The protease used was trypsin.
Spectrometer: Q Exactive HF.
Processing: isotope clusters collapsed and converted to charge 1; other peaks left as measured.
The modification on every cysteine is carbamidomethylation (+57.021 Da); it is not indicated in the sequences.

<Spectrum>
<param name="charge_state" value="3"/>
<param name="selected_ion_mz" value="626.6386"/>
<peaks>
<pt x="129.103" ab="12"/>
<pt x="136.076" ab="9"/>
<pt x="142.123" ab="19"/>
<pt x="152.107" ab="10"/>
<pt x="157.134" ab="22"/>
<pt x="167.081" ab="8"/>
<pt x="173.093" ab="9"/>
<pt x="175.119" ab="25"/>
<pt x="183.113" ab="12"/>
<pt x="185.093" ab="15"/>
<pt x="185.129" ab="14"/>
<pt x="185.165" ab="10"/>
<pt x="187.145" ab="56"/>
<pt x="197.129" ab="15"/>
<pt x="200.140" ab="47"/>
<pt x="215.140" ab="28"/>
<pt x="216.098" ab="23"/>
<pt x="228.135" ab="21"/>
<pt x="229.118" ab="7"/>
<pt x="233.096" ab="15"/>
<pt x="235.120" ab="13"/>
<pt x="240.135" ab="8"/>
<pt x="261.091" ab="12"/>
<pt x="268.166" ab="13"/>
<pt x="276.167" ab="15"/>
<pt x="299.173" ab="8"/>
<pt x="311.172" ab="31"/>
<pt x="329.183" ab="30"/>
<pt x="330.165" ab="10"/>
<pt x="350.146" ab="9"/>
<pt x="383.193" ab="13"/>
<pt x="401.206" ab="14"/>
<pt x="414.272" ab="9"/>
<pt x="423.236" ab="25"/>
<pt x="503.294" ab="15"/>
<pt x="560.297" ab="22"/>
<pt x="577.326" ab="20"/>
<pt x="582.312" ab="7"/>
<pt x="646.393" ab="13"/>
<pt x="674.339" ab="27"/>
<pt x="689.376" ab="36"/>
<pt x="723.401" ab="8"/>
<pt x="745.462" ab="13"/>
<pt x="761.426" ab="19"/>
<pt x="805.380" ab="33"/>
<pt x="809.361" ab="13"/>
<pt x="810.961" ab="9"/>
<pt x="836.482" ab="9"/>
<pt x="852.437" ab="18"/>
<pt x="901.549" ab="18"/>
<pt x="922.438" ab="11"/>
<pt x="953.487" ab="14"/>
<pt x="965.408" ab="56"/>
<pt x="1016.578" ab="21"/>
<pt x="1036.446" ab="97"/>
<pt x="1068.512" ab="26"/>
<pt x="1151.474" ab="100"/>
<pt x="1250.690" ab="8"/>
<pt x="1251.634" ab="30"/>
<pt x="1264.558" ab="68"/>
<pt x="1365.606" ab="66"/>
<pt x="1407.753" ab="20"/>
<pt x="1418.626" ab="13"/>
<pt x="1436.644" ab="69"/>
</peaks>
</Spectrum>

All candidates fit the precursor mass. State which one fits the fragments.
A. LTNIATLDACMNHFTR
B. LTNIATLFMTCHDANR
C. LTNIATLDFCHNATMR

Choice A, LTNIATLDACMNHFTR.

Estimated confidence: firm
Assignments:
ion	m/z
y9	1151.474
y8	1036.446
y12	1436.644
y10	1264.558
y11	1365.606
y7	965.408
a2	187.145
NI-CO internal	200.140
y6	805.380
b3-H2O	311.172
b3	329.183
b2	215.140
y5	674.339
y3	423.236
y1	175.119
TN internal	216.098
y4	560.297
IA-CO internal	157.134
NI internal	228.135
y2	276.167
b2-H2O	197.129
IA internal	185.129
ATLD internal	401.206
y12-H2O	1418.626
TLD internal	330.165
AT internal	173.093
NIA internal	299.173
LD internal	229.118